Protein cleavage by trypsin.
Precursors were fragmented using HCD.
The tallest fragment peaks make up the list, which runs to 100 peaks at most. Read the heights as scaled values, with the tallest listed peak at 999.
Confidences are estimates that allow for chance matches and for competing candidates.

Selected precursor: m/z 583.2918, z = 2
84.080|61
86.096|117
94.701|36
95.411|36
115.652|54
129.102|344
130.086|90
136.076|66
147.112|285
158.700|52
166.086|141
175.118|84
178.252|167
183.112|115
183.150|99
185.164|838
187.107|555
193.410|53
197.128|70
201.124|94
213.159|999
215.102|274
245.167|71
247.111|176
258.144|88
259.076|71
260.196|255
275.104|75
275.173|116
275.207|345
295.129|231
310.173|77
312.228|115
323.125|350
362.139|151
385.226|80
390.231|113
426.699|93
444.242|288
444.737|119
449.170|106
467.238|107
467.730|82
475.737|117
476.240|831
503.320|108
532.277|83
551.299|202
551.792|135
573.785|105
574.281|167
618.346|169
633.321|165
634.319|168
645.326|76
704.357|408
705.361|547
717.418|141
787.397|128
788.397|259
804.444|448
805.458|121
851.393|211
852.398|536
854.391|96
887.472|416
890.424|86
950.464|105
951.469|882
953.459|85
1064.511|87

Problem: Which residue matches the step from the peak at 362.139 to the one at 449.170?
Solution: The residue matching the gap of 87.031 is serine (S), residue mass 87.032.

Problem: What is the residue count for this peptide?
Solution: Residues: 10.

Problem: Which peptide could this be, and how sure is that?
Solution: DVM(ox)SVDIDKK
Chance of being right: 0.99
Other contenders: n/a

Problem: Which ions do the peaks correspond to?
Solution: imm. K-NH3 = 84.08; imm. L/I = 86.10; y1-H2O = 129.10; y1-NH3 = 130.09; y1 = 147.11; a2 = 187.11; b2 = 215.10; y2 = 275.21; b3 = 362.14; y3 = 390.23; y8-CH4SO++ = 444.24; b4 = 449.17; y8-H2O++ = 467.24; y8-NH3++ = 467.73; y8++ = 476.24; y4 = 503.32; parent-H2O++ = 574.28; y5 = 618.35; y6 = 717.42; y7 = 804.44; y8 = 951.47

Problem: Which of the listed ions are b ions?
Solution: b2, b3 and b4.

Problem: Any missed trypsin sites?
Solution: The number of missed sites is 1: after K9.

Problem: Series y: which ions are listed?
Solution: y1, y2, y3, y4, y5, y6, y7 and y8.